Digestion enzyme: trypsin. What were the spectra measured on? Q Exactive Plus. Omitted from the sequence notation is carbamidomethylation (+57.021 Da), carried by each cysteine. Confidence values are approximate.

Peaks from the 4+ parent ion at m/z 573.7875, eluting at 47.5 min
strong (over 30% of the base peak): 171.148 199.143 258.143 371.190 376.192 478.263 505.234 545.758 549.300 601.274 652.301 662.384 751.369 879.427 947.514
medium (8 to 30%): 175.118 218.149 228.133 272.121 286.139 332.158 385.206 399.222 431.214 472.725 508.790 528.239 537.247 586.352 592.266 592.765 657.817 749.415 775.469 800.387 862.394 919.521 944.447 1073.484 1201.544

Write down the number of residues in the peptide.
19 amino acid residues.

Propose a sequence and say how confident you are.
KYHEELGSEQLVQVFESNR
ID confidence: 99%

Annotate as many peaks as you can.
y1 (175.12) | int. VQ (228.13) | int. LGS (258.14) | int. EQL (371.19) | y3 (376.19) | y7-H2O²⁺ (431.21) | b8²⁺ (472.73) | y4 (505.23) | b9-H2O²⁺ (528.24) | b9²⁺ (537.25) | b10-H2O²⁺ (592.27) | b10-NH3²⁺ (592.77) | b10²⁺ (601.27) | y5 (652.30) | b11²⁺ (657.82) | y6 (751.37) | b6 (800.39) | y7-NH3 (862.39) | y7 (879.43) | b8 (944.45) | b9 (1073.48) | b10 (1201.54)

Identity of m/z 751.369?
The m/z 751.369 peak is y6, meaning the last 6 residues (VFESNR), charge 1+.

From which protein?
Clathrin heavy chain (CHC, B7G4Y3), residues 675 to 693.

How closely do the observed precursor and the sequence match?
The mass error is +1.2 ppm, as the calculated m/z is 573.7868.